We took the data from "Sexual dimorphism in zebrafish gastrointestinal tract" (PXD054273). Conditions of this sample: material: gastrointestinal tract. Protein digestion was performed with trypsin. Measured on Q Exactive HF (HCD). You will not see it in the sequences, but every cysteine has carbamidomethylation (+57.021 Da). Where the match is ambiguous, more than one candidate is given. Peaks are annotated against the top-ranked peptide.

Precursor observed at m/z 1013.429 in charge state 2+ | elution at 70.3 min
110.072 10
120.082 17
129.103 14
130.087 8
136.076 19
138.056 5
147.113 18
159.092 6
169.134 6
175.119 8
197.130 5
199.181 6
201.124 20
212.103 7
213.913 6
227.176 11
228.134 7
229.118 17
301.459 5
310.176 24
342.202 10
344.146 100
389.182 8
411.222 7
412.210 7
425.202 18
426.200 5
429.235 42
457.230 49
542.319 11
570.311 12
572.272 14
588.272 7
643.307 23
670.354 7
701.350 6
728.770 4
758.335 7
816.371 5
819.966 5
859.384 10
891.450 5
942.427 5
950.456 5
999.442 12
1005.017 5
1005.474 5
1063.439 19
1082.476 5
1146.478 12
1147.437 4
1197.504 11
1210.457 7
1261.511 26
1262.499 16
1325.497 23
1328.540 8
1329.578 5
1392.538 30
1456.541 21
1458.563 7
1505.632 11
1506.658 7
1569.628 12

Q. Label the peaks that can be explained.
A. b3 (344.146); b4 (457.230); a4 (429.235); y12-64 (1392.538); y11-64 (1261.511); y2 (310.176); y11 (1325.497); y5 (643.307); y12 (1456.541); a2 (201.124); y9 (1063.439); Imm-Y (136.076); y3 (425.202); y1 (147.113); Imm-F (120.082); b2 (229.118); y1-18 (129.103); y4 (572.272); b5 (570.311); y13 (1569.628); y9-64 (999.442); y10-64 (1146.478); a5 (542.319); y13-64 (1505.632); int. IL (227.176); int. DIL (342.202); y7 (859.384); y1-17 (130.087); y6 (758.335); b6 (701.350); int. IL-28 (199.181); b7 (816.371); y12(2+) (728.770)

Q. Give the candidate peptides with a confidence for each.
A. LDDILMDM[Oxidation]GM[Oxidation]TDAFDYK
Certainty: confident, 99%

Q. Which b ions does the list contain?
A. b2, b3, b4, b5, b6 and b7.